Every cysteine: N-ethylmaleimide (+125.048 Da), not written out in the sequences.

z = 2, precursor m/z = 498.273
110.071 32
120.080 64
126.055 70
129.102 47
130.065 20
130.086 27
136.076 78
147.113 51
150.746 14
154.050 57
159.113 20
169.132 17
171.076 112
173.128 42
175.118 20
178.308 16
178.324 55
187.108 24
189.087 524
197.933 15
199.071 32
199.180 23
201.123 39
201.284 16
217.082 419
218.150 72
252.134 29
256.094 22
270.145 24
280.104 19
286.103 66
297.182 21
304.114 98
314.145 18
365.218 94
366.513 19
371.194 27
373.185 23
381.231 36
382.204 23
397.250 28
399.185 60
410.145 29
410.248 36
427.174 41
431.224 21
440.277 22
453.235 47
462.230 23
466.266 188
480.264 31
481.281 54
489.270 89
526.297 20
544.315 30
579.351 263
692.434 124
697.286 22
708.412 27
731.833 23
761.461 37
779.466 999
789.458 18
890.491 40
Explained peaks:
120.08: F immonium
129.10: y1-H2O
130.09: y1-NH3
147.11: y1
189.09: a2
199.07: b2-H2O
201.12: y2-NH3
217.08: b2
218.15: y2
286.10: b3-H2O
304.11: b3
365.22: y3
381.23: y7-H2O 2+
399.19: b4-H2O
466.27: y4
489.27: parent-H2O 2+
579.35: y5
692.43: y6
761.46: y7-H2O
779.47: y7
890.49: y8-H2O
Proposed peptide: SESLLTFAK [confident, 99%]
Bonds covered: 7 of 8 | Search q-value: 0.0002 | Observed mass: 994.531 Da | Peptide ends: one end was not made by the enzyme | Order not fixed by the main ion series: S1-E2

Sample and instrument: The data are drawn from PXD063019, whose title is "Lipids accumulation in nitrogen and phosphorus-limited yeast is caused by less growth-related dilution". The study's record names Yarrowia lipolytica and Rhodotorula toruloides. Recorded for this sample: strain: IFO0880; material: cells; method: label-free data-dependent acquisition, Orbitrap Fusion Lumos. Enzyme: trypsin. The experiment used HCD for fragmentation.